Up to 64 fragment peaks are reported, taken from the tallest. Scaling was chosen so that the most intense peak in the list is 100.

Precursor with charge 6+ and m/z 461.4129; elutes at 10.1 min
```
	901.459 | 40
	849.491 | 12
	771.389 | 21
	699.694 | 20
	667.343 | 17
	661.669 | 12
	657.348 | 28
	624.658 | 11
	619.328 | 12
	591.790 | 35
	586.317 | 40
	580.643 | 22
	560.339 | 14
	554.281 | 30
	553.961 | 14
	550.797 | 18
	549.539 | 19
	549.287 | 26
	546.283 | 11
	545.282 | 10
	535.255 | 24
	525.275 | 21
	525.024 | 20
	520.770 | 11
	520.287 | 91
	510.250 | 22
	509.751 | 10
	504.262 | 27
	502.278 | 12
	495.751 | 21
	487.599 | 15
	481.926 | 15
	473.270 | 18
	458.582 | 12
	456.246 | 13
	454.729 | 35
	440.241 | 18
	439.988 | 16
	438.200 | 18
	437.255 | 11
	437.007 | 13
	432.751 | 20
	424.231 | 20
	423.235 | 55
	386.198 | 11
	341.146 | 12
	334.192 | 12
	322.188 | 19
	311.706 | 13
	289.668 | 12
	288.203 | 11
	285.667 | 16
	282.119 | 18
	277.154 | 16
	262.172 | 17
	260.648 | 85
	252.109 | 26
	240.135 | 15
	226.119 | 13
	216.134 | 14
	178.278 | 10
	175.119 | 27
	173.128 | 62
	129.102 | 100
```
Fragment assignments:
175.119 y1
216.134 internal-SK
226.119 internal-PQ
240.135 b2-18
252.109 internal-HN
260.648 y4^2
277.154 b5-17^2
285.667 b5^2
322.188 y2
334.192 b6^2
341.146 internal-PQD
386.198 y6^2
423.235 y3
438.200 internal-PPQD
454.729 y7^2
456.246 b4-17
473.270 b4
487.599 b13^3
495.751 b9-17^2
502.278 y4-18
504.262 b9^2
509.751 y8-18^2
520.287 y4
553.961 y14^3
554.281 y9^2
586.317 y15^3
624.658 y16^3
657.348 y5
667.343 y17^3
699.694 y18^3
771.389 y6
Proposed peptide: KESKPPPQDPLRSPVAQHNHPTFR (confidence 0.99)
PTMs: none
Chemical formula: C122H191N39O35
Precursor mass error: -1.0 ppm
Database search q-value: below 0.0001
Observed mass: 2762.434 Da

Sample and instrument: The origin of the sample is Mus musculus. Experimental condition: material: chromatoid body from testis; genotype: control (Smg6 floxed, Ngn3-Cre negative); extract: DDX4 immunoprecipitation (chromatoid body isolation). Proteolysis: trypsin. Instrument and fragmentation method: LTQ Orbitrap Elite, HCD.